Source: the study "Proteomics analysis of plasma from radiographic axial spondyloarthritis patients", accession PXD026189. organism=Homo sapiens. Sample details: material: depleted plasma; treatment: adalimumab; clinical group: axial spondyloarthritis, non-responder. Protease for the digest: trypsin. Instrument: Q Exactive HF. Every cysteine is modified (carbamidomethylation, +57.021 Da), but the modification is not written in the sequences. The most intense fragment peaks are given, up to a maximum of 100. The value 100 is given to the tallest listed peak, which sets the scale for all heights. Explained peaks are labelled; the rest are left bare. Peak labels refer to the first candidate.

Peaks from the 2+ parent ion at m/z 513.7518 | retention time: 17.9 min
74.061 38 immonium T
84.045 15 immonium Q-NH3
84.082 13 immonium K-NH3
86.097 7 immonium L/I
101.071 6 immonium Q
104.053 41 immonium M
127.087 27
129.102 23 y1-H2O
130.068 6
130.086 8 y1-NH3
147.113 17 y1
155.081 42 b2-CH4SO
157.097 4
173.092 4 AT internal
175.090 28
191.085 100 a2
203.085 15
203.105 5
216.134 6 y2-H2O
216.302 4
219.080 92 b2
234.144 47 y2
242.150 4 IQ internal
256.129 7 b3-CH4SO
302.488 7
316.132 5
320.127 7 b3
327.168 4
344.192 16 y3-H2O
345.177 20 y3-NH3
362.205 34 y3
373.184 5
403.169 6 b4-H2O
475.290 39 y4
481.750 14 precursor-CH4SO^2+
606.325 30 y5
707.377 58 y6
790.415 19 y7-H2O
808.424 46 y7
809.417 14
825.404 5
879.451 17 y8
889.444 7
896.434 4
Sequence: M(+15.99)ATTMIQSK (prob. 0.99)
Mods: oxidation on M1
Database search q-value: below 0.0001
Source protein: Inter-alpha-trypsin inhibitor heavy chain H2 (ITIH2, P19823)
Observed mass: 1025.489 Da